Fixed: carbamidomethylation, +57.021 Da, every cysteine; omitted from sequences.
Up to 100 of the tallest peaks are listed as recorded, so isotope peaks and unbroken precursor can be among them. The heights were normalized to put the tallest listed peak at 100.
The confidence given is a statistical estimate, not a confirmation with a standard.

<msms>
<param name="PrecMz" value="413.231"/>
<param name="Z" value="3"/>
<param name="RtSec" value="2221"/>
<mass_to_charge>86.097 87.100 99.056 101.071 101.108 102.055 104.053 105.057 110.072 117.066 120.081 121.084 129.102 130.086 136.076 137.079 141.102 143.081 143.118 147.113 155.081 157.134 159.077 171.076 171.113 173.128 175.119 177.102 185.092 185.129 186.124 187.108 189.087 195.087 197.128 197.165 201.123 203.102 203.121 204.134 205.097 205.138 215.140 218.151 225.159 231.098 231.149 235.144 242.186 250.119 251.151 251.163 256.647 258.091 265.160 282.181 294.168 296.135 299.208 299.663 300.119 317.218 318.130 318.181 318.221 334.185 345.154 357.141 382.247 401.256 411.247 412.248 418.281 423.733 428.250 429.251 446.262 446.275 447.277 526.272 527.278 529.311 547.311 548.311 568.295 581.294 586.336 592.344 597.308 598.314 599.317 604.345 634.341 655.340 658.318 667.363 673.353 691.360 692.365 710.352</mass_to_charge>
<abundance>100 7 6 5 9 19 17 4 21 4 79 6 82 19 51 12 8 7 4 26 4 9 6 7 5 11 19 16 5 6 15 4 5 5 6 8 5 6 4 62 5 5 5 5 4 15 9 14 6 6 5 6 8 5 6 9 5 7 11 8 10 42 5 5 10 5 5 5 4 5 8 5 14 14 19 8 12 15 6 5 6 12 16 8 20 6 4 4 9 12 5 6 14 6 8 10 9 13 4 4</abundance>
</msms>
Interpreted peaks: [(86.097, "imm. L/I"), (87.100, "imm. L/I iso1"), (101.108, "a1"), (102.055, "imm. E"), (120.081, "imm. F"), (121.084, "imm. F iso1"), (129.102, "y1-H2O"), (130.086, "y1-NH3"), (141.102, "b3-H2O 2+"), (143.118, "internal LG-CO"), (147.113, "y1"), (159.077, "internal TG"), (171.076, "internal ST-H2O"), (171.113, "internal LG"), (177.102, "internal GF-CO"), (186.124, "y2-H2O"), (187.108, "y2-NH3"), (189.087, "internal ST"), (203.102, "internal TE-CO"), (204.134, "y2"), (205.097, "internal GF"), (205.138, "y2 iso1"), (225.159, "b2-NH3"), (231.098, "internal TE"), (242.186, "b2"), (265.160, "b5-H2O 2+"), (282.181, "b3-NH3"), (299.208, "b3"), (300.119, "internal STE-H2O"), (317.218, "y3"), (318.130, "internal STE"), (318.181, "internal LGF"), (318.221, "y3 iso1"), (418.281, "a4"), (428.250, "y4-H2O"), (429.251, "y4-H2O iso1"), (446.262, "y4"), (446.275, "b4"), (447.277, "b4 iso1"), (529.311, "b5-H2O"), (547.311, "y5"), (548.311, "y5 iso1"), (586.336, "b6-H2O"), (604.345, "b6"), (634.341, "y6"), (673.353, "y7-H2O"), (691.360, "y7"), (692.365, "y7 iso1")]
Suggested sequence: KLGFTGSTEIGK, high, 99%
Modified residues: none
Calculated monoisotopic mass: 1236.6714 Da
Explained intensity: 64%
Backbone bonds with an ion: 10 of 11
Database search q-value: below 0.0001
Source protein: formyltetrahydrofolate dehydrogenase (aldh1l1, A0A8C4HCS5)
Protein's organism: Dicentrarchus labrax
Residues whose order the peaks leave open: K1-L2

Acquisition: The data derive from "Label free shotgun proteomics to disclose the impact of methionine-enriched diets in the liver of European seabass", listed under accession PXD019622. The sample was prepared from Dicentrarchus labrax. Experimental condition: material: liver; time: 85 days of feeding. Digestion of the proteins employed trypsin. Analysis was carried out on Q Exactive.